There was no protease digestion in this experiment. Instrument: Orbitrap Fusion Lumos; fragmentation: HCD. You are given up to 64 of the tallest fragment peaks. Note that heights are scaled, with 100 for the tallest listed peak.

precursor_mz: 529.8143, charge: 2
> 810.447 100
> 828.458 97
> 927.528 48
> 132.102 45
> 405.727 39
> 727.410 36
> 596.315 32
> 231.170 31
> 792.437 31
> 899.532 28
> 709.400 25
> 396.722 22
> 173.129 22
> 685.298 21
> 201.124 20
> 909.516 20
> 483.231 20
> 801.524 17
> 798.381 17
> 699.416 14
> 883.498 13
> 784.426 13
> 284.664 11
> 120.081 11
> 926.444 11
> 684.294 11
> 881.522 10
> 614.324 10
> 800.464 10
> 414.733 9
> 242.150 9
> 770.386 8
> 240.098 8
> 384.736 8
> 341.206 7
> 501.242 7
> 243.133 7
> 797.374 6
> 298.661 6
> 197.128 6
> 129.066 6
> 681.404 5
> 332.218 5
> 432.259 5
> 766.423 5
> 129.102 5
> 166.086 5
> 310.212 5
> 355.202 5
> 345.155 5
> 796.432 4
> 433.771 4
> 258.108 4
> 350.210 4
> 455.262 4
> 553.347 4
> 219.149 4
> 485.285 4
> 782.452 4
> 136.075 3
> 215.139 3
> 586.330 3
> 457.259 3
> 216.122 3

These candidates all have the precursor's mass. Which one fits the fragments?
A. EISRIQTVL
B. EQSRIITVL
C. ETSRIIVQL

Option B, EQSRIITVL. Matched b and y fragment ions: 8 for A, 11 for B and 2 for C.

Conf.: 99%
Fragment ions:
- 810.447: b7-H2O+
- 828.458: b7+
- 927.528: b8+
- 132.102: y1+
- 405.727: b7-H2O++
- 727.410: b6+
- 596.315: b5-H2O+
- 231.170: y2+
- 899.532: a8+
- 709.400: b6-H2O+
- 173.129: int TV-CO
- 201.124: int TV
- 909.516: b8-H2O+
- 483.231: b4-H2O+
- 801.524: y7+
- 699.416: a6+
- 614.324: b5+
- 800.464: a7+
- 414.733: b7++
- 240.098: b2-H2O+
- 501.242: b4+
- 298.661: b5-H2O++
- 197.128: int IT-H2O
- 332.218: y3+
- 355.202: b6-H2O++
- 258.108: b2+
- 455.262: b8-H2O++
- 485.285: int QSRI
- 215.139: int IT
- 586.330: a5+